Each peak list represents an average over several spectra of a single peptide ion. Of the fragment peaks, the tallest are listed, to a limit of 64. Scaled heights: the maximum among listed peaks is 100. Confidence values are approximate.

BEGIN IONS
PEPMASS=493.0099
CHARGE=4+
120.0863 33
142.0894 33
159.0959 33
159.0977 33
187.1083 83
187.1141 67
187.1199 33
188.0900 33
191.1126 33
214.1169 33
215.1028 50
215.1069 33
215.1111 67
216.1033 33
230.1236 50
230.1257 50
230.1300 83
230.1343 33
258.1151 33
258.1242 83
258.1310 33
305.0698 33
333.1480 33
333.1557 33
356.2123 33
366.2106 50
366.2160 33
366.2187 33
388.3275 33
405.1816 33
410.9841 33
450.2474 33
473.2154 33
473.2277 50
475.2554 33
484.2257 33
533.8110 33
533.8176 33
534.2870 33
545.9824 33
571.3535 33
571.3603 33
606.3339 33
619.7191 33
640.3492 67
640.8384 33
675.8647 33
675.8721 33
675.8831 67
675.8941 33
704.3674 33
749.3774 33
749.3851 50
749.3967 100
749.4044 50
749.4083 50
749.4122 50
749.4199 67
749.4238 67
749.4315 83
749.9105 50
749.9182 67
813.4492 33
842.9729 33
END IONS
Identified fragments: a2 187.1083; b2 215.1028; y9 3+ 356.2123; y9 2+ 533.8110; y11 2+ 640.3492; y12 2+ 675.8721; y6 704.3674; y13 2+ 749.4083
Candidates, best first:
1. DVAWFANVPHKELSVEK: good
Formula: C91H137N23O26
Calculated mass: 1968.0105 Da
Backbone bonds with an ion: 6 of 16
Stretches of unproven order: D1-V2, A3-W4, N7-V8, P9-K11, E12-K17

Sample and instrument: This one is from Zea mays. MS2 fragmentation method: CID.